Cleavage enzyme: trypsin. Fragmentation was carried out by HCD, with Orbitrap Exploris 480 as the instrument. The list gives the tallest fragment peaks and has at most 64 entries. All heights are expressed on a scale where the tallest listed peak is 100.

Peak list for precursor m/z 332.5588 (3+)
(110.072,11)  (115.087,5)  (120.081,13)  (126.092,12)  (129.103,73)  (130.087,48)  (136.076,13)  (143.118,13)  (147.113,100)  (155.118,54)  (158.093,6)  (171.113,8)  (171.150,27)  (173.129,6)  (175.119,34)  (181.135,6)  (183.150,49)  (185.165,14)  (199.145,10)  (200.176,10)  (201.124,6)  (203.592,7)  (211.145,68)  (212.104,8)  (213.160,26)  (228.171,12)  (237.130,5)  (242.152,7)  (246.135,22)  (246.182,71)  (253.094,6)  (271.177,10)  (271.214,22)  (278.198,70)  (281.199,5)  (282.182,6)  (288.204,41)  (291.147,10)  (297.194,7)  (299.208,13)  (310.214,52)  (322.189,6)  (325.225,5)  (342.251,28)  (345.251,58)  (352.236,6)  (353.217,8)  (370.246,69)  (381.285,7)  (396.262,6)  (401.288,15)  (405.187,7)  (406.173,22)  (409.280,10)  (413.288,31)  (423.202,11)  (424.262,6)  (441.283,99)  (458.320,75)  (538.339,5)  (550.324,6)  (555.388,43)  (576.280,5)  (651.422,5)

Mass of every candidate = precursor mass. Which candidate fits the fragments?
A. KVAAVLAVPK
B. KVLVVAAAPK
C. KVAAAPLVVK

C (KVAAAPLVVK). Matched b and y ions: 4 for A, 2 for B and 12 for C.

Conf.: 0.99
Explained peaks:
147.11	y1
441.28	b5
129.10	y1-H2O
246.18	y2
278.20	y5 2+
370.25	b4
211.15	b2-NH3
345.25	y3
310.21	internal-PLV
130.09	y1-NH3
555.39	y5
413.29	a5
342.25	a4
171.15	internal-VV-CO
213.16	internal-LV
271.21	a3
185.17	internal-LV-CO
143.12	internal-VA-CO
299.21	b3
228.17	b2
200.18	a2
409.28	internal-PLVV
199.15	internal-VV
353.22	b4-NH3
171.11	internal-VA
242.15	internal-VAA
173.13	y3 2+
352.24	b4-H2O
282.18	b3-NH3
538.34	b6
651.42	b7
281.20	b3-H2O